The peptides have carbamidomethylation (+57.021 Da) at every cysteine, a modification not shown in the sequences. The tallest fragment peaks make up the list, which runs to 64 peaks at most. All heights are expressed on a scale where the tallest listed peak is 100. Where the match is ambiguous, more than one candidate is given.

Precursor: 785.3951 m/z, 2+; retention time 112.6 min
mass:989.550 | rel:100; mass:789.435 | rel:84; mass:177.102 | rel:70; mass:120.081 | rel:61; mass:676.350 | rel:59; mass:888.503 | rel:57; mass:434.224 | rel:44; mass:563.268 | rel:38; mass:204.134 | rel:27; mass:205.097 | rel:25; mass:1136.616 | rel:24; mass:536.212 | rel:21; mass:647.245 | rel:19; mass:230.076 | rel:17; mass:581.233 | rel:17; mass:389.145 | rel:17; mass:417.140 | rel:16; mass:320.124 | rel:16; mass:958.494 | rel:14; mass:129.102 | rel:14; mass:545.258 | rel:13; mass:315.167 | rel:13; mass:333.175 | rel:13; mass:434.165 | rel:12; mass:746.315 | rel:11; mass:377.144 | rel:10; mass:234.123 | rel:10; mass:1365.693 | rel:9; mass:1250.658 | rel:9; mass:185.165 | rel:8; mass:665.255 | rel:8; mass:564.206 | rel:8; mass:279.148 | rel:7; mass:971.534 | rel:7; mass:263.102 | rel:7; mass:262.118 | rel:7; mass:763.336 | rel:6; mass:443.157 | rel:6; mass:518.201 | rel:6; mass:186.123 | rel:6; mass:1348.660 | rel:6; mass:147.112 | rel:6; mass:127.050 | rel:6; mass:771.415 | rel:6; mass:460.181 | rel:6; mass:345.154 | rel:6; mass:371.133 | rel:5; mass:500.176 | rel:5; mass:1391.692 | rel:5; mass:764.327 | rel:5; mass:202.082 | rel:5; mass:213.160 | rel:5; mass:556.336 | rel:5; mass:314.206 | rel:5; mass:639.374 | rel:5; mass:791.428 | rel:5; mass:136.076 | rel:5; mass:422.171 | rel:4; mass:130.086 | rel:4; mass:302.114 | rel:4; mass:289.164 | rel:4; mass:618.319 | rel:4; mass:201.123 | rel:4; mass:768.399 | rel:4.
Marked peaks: 147.112 y(1), 204.134 y(2), 333.175 y(3), 434.224 y(4), 563.268 y(5), 676.350 y(6), 789.435 y(7), 888.503 y(8), 989.550 y(9), 1136.616 y(10), 1250.658 y(11), 1365.693 y(12), 205.097 b(2), 320.124 b(3), 434.165 b(4), 581.233 b(5), 129.102 y(1)-H2O, 130.086 y(1)-NH3, 186.123 y(2)-H2O, 315.167 y(3)-H2O, 545.258 y(5)-H2O, 971.534 y(9)-H2O, 302.114 b(3)-H2O, 417.140 b(4)-NH3, 564.206 b(5)-NH3, 665.255 b(6)-NH3, 763.336 b(7)-H2O, 764.327 b(7)-NH3, 177.102 a(2), 185.165 internal VL-CO, 201.123 internal TV, 202.082 internal DN-CO, 213.160 internal VL, 230.076 internal DN, 234.123 internal NF-CO, 262.118 internal NF, 263.102 internal FD, 314.206 internal TVL, 377.144 internal FDN, 120.081 immonium F
Peptide call: GFDNFTVLLETEGK [99%]
Modified residues: none
Matched intensity: 82%
Backbone bonds with an ion: 12 of 13
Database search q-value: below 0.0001
From protein: RNA-binding protein Hfq (hfq, A0ABM5LWJ5)
Residues whose order the peaks leave open: G1-F2

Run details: The sample was obtained from Bacillus atrophaeus ATCC 9372. Digestion of the proteins employed trypsin. The mass spectrometer used for acquisition was Q Exactive HF.